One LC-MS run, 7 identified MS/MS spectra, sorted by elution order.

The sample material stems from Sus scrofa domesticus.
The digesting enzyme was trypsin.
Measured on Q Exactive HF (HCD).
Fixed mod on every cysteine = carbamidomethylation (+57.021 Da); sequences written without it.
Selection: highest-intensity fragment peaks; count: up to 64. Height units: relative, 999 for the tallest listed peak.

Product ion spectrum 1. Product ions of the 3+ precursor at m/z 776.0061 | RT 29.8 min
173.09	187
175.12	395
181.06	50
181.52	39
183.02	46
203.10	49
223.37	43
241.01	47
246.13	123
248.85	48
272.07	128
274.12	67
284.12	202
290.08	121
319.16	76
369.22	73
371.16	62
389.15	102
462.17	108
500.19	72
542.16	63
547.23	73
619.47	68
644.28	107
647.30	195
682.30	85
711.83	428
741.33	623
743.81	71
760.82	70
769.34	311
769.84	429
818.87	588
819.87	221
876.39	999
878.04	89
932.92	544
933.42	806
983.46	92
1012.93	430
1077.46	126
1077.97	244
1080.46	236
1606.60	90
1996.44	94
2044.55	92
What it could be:
1) ATECLDVDECHRVPPPCDR, firm, 99%
Marked peaks: 876.39 [y_14++], 933.42 [y_15++ 13C], 741.33 [y_6], 818.87 [y_13++], 932.92 [y_15++], 1012.93 [y_16++], 769.84 [y_12++ 13C], 711.83 [y_11++], 175.12 [y_1], 769.34 [y_12++], 1077.97 [y_17++ 13C], 284.12 [b_3-H2O], 647.30 [y_10++], 173.09 [b_2], 272.07 [internal EC-H2O], 1077.46 [y_17++], 290.08 [internal EC], 462.17 [b_4], 644.28 [y_5], 389.15 [internal CLD], 547.23 [y_4], 743.81 [b_12++], 760.82 [y_12-NH3++], 274.12 [y_4++]

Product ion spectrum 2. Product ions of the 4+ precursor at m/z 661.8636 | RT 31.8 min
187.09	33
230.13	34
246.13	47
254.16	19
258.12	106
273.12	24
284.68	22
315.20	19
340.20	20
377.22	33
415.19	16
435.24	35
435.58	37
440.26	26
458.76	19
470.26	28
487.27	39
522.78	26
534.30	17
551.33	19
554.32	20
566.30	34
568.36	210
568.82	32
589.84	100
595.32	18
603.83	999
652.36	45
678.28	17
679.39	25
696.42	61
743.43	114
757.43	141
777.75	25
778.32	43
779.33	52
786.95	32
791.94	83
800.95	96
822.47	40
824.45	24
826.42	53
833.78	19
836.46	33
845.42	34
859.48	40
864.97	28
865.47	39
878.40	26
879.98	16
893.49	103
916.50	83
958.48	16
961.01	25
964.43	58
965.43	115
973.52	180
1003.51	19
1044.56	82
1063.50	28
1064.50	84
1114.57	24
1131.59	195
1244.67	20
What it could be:
1) REEAPSLRPVAPPISAGGYQPRPAK, firm, 99%
Marked peaks: 603.83 [b_11++], 1131.59 [y_11], 973.52 [y_9], 757.43 [b_14++], 893.49 [b_18++], 800.95 [b_15++], 791.94 [b_15-H2O++], 916.50 [y_8], 1044.56 [y_10], 696.42 [y_6], 652.36 [b_12++], 859.48 [y_7], 865.47 [b_17++ 13C], 487.27 [y_9++], 435.58 [b_12+++ 13C], 435.24 [b_12+++], 566.30 [y_11++], 836.46 [b_16++], 470.26 [b_8++], 864.97 [b_17++], 522.78 [y_10++], 679.39 [y_6-NH3], 1114.57 [y_11-NH3], 273.12 [internal SAGG], 284.68 [y_5++], 1244.67 [y_12], 340.20 [y_6-NH3++], 254.16 [internal RP], 551.33 [y_5-NH3], 458.76 [y_8++], 315.20 [y_3], 595.32 [b_11-NH3++], 534.30 [b_15+++], 415.19 [b_3]

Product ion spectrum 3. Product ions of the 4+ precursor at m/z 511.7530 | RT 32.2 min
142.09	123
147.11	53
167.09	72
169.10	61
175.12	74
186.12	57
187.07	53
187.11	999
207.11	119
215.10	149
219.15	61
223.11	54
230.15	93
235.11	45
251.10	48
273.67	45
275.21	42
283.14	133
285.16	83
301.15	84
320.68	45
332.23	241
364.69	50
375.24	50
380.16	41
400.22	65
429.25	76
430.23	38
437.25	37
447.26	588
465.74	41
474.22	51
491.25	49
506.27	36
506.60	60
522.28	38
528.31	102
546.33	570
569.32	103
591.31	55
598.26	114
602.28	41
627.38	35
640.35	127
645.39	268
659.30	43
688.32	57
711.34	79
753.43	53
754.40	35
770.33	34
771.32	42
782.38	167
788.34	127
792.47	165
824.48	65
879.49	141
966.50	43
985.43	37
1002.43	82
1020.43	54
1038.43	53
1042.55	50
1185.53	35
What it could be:
1) DVTKEDQGEYSFVVDGKK, firm, 99%
Marked peaks: 187.11 [a_2], 447.26 [y_4], 546.33 [y_5], 645.39 [y_6], 332.23 [y_3], 792.47 [y_7], 215.10 [b_2], 879.49 [y_8], 207.11 [internal SF-CO], 528.31 [y_5-H2O], 230.15 [internal TK], 301.15 [internal DGK], 1002.43 [b_9], 429.25 [y_4-H2O], 400.22 [internal VDGK], 186.12 [internal GK], 688.32 [b_6], 223.11 [internal YS-CO], 187.07 [internal GE], 147.11 [y_1], 474.22 [internal TKED], 1042.55 [y_9], 251.10 [internal YS], 273.67 [y_5++], 235.11 [internal SF], 275.21 [y_2], 430.23 [y_4-NH3], 627.38 [y_6-H2O]

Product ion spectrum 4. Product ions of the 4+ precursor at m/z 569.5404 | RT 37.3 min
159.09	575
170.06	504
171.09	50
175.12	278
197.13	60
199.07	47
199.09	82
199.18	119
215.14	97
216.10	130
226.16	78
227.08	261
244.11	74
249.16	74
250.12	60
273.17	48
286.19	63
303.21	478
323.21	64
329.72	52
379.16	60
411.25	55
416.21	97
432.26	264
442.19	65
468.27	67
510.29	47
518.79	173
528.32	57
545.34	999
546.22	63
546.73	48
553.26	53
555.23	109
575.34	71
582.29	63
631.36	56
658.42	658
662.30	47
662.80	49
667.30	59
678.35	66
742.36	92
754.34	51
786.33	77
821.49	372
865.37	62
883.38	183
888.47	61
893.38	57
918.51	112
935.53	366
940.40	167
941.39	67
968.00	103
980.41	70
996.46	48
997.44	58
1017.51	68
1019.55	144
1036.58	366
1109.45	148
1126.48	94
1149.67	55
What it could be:
1) WGPPKDDGGSEITNYILEKR, firm, 99%
Marked peaks: 545.34 [y_4], 658.42 [y_5], 159.09 [imm. W], 303.21 [y_2], 821.49 [y_6], 935.53 [y_7], 1036.58 [y_8], 175.12 [y_1], 432.26 [y_3], 518.79 [y_8++], 1109.45 [b_11-NH3], 1019.55 [y_8-NH3], 216.10 [internal TN], 918.51 [y_7-NH3], 555.23 [b_11-NH3++], 968.00 [y_17++], 215.14 [internal IT], 1126.48 [b_11], 226.16 [internal PK], 244.11 [b_2], 575.34 [y_9++], 980.41 [b_10-NH3], 468.27 [y_7++], 323.21 [internal PPK], 286.19 [y_2-NH3], 379.16 [internal TNY], 197.13 [internal IT-H2O], 997.44 [b_10], 528.32 [y_4-NH3], 893.38 [b_9-NH3], 1149.67 [y_9], 411.25 [y_6++], 553.26 [internal PPKDD], 329.72 [y_5++], 273.17 [y_4++], 510.29 [y_8-NH3++], 662.30 [b_13-NH3++]

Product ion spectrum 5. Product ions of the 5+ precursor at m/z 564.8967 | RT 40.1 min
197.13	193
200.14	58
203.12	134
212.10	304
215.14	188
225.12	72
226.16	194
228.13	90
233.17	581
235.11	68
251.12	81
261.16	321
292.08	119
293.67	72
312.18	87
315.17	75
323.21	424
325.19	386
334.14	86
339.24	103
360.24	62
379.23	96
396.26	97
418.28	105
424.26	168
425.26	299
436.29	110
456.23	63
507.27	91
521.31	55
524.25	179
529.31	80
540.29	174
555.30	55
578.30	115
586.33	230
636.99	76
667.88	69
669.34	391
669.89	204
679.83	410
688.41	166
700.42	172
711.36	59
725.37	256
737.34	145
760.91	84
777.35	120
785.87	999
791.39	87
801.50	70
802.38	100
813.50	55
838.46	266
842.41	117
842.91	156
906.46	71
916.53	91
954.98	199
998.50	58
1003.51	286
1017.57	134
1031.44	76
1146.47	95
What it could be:
1) LFMPNLVPPKIPDGERVDFDDIHR, firm, 99%
Marked peaks: 785.87 [y_13++], 233.17 [a_2], 323.21 [internal PPK], 679.83 [y_11++], 669.34 [y_17+++], 325.19 [internal PNL], 261.16 [b_2], 212.10 [internal PN], 425.26 [y_3], 1003.51 [y_17++], 954.98 [y_16++], 226.16 [internal PK], 197.13 [internal VP], 524.25 [y_13+++], 540.29 [y_4], 424.26 [internal PNLV], 842.91 [y_14++ 13C], 737.34 [y_12++], 777.35 [y_13-NH3++], 842.41 [y_14++], 436.29 [internal PPKI], 339.24 [internal PKI], 802.38 [y_6], 228.13 [internal NL], 312.18 [y_2], 636.99 [y_16+++], 906.46 [y_15++], 456.23 [internal MPNL], 200.14 [internal NL-CO], 521.31 [internal PNLVP]

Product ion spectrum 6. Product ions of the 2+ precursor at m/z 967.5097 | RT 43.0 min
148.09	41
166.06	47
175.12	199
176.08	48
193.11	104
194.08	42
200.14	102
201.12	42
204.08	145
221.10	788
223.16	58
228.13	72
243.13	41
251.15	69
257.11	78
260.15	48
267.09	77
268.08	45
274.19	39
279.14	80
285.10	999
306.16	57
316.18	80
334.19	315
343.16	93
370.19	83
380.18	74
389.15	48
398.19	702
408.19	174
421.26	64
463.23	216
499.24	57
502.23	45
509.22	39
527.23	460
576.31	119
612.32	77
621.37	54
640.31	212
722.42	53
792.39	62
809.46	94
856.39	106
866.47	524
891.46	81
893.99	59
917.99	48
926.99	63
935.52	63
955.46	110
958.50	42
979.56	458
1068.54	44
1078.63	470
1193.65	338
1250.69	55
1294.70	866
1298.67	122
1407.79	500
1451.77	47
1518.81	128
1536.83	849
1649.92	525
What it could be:
1) M[+15.9949]HIEITDVLGSTSLFVR, firm, 99%
Marked peaks: 285.10 [b_2], 1294.70 [y_12], 1536.83 [y_14], 221.10 [b_2-CH4SO], 398.19 [b_3], 1649.92 [y_15], 866.47 [y_8], 1407.79 [y_13], 1078.63 [y_10], 527.23 [b_4], 979.56 [y_9], 1193.65 [y_11], 334.19 [b_3-CH4SO], 463.23 [b_4-CH4SO], 640.31 [b_5], 175.12 [y_1], 1518.81 [y_14-H2O], 576.31 [b_5-CH4SO], 955.46 [b_8], 856.39 [b_7], 809.46 [y_7], 370.19 [a_3], 891.46 [b_8-CH4SO], 257.11 [a_2], 267.09 [b_2-H2O], 612.32 [a_5], 251.15 [internal HI], 421.26 [y_3], 792.39 [b_7-CH4SO], 893.99 [y_16++], 223.16 [internal HI-CO], 499.24 [a_4], 621.37 [y_5], 722.42 [y_6], 1068.54 [b_9], 201.12 [internal SL], 958.50 [prec-H2O++], 243.13 [internal IE], 509.22 [b_4-H2O], 274.19 [y_2]

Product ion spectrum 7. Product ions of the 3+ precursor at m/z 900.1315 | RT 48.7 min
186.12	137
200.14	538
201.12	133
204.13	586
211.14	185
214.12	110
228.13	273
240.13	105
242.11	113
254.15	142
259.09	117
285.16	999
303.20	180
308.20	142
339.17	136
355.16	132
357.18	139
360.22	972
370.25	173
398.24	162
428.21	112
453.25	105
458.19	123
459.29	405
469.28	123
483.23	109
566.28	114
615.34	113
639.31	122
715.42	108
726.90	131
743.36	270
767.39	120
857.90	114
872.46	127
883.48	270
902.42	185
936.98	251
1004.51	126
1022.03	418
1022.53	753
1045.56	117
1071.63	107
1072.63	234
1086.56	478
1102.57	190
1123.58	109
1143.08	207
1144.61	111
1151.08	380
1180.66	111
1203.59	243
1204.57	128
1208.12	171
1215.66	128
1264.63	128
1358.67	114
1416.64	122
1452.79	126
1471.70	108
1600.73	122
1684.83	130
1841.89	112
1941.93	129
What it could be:
1) AVNLEEGIEYEFRVYAENIVGVGK, good, 90%
Marked peaks: 285.16 [b_3], 360.22 [y_4], 1022.53 [y_18++ 13C], 204.13 [y_2], 1086.56 [y_19++], 1022.03 [y_18++], 459.29 [y_5], 1151.08 [y_20++], 936.98 [y_16++], 303.20 [y_3], 370.25 [a_4], 398.24 [b_4], 357.18 [internal NLE], 186.12 [y_2-H2O], 339.17 [internal NLE-H2O], 1264.63 [y_22++], 872.46 [y_15++], 639.31 [b_6-NH3], 428.21 [internal AENI], 214.12 [internal GVG]